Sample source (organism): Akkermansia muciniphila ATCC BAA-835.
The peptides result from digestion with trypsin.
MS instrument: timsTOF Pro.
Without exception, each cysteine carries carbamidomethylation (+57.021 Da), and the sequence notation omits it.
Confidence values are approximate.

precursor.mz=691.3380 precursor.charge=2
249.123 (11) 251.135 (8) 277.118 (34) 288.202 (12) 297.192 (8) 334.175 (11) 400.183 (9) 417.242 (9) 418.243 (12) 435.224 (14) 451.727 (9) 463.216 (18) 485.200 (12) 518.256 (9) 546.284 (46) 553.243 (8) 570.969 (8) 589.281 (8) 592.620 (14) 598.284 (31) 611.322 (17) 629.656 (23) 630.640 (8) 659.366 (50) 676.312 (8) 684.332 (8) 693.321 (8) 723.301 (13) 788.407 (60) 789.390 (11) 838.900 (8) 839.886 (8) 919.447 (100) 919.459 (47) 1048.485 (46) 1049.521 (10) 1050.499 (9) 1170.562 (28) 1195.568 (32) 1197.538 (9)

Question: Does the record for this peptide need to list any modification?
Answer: Modifications to report: none.

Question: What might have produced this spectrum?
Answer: SVFEMEIEELR (confidence 0.99)

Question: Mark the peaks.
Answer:
288.202	y(2)
417.242	y(3)
546.284	y(4)
659.366	y(5)
788.407	y(6)
919.459	y(7)
1048.485	y(8)
1195.568	y(9)
598.284	y(9)^2
334.175	b(3)
463.216	b(4)
723.301	b(6)
589.281	y(9)-H2O^2
435.224	a(4)
249.123	internal-FE-CO
277.118	internal-FE

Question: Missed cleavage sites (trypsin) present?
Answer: Count: 0.

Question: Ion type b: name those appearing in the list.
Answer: b3, b4 and b6.